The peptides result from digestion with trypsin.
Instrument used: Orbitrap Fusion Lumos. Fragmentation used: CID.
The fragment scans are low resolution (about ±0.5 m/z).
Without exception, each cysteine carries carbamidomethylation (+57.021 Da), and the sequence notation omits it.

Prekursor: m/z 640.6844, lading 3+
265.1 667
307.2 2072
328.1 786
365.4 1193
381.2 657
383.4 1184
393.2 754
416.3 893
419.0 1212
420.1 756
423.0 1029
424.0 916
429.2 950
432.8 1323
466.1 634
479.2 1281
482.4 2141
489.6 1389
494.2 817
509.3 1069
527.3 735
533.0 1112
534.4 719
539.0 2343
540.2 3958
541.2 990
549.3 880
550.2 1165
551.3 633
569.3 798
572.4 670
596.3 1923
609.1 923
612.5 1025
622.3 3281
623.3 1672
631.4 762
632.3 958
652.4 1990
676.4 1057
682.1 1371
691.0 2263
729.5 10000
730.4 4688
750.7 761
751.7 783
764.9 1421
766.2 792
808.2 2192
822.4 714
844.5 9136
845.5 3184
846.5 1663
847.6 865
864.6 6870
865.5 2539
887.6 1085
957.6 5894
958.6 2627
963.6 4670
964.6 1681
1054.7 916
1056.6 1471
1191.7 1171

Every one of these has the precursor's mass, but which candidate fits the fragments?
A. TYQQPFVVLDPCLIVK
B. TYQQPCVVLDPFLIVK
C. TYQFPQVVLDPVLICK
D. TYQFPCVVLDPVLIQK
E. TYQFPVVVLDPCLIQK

Best fit: C
Matched b and y ion counts: 15 for A, 5 for B, 19 for C, 5 for D and 6 for E.

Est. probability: 0.99
Ions assigned: b2 265.1, y2 307.2, y6^2+ 365.4, b6^2+ 383.4, b3 393.2, y7^2+ 423.0, y8^2+ 479.2, b8^2+ 482.4, b9^2+ 539.0, b4 540.2, b4 13C 541.2, y10-H2O^2+ 569.3, b10^2+ 596.3, y5 632.3, y12-H2O^2+ 682.1, y12^2+ 691.0, y6 729.5, y6 13C 730.4, y13^2+ 764.9, y7 844.5, y7 13C 845.5, b7 864.6, b7 13C 865.5, b15^2+ 887.6, y8 957.6, y8 13C 958.6, b8 963.6, b8 13C 964.6, y9 1056.6, b10 1191.7